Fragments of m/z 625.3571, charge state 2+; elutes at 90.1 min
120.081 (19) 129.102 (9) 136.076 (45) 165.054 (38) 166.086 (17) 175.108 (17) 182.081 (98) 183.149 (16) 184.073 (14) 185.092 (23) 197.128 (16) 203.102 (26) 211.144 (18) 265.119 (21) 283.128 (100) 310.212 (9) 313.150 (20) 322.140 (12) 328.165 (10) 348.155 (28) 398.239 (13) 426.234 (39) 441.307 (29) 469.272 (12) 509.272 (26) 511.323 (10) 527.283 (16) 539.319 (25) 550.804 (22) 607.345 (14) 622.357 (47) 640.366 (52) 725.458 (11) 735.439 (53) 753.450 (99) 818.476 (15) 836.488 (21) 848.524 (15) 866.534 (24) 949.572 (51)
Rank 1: LPSQITILTTY - 0.98
Modified residues: none
Molecular formula: C58H96N12O18
Calculated mass: 1248.6966 Da
Precursor mass error: +2.5 ppm
Explained intensity: 76%
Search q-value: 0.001
Species: Homo sapiens
Precursor neutral mass: 1248.700 Da
Order not fixed by the main ion series: L1-P2, S3-Q4
Marked peaks:
182.081 y1
283.128 y2
211.144 b2
426.234 b4
539.319 b5
640.366 b6
753.450 b7
866.534 b8
265.119 y2-H2O
622.357 b6-H2O
735.439 b7-H2O
848.524 b8-H2O
949.572 b9-H2O
183.149 a2
398.239 a4
511.323 a5
725.458 a7
175.108 int(TT-CO)
185.092 int(PS)
203.102 int(TT)
313.150 int(PSQ)
441.307 int(ITIL)
527.283 int(PSQIT)
136.076 imm Y

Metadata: The biological material was derived from Homo sapiens. Protease digestion: not performed. Instrument = Orbitrap Fusion Lumos; fragmentation = HCD.